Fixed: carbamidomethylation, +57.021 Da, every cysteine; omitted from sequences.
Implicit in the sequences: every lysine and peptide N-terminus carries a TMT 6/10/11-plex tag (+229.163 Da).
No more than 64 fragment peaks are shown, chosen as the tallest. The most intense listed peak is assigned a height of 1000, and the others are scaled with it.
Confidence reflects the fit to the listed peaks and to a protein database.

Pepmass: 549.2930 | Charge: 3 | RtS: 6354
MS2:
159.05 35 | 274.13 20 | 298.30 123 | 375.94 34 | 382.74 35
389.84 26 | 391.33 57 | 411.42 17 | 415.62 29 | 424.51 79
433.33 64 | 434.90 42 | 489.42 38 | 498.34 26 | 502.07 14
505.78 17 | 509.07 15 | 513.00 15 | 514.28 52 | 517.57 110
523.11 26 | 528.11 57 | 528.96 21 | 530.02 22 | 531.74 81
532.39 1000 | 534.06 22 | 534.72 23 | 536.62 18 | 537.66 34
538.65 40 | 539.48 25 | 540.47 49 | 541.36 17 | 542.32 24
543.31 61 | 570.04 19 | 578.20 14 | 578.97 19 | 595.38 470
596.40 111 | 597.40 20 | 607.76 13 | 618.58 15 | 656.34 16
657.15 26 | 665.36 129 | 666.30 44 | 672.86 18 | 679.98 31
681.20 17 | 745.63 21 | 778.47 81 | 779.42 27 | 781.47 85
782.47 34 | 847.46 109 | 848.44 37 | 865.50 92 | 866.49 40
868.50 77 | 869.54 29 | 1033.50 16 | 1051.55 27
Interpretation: SFSNISWPSHVR - very strong
Mass error: -0.2 ppm
Bonds covered: 5 of 11
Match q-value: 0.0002
From protein: Leucine-rich repeats and immunoglobulin-like domains protein 3 (LRIG3, Q6UXM1)
Protein positions: 984-995
Organism: Homo sapiens
Peak identities: 595.38 y5; 665.36 b4 or y11(2+); 298.30 y5(2+); 596.40 y5 isotope; 517.57 b7-18(2+); 847.46 b6-18; 865.50 b6; 781.47 y6; 778.47 b5; 868.50 y7; 433.33 b6(2+); 391.33 y6(2+); 434.90 y7(2+); 866.49 b6 isotope; 159.05 W immonium; 782.47 y6 isotope; 869.54 y7 isotope; 779.42 b5 isotope; 1051.55 b7; 498.34 y4; 274.13 y2

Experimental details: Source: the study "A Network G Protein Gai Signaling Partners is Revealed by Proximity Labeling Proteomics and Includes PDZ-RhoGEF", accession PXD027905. The sample comes from Homo sapiens. The proteins had been digested by trypsin. MS instrument: Orbitrap Fusion | fragmentation: CID. Low-resolution MS/MS; allow 0.5 m/z on fragment masses.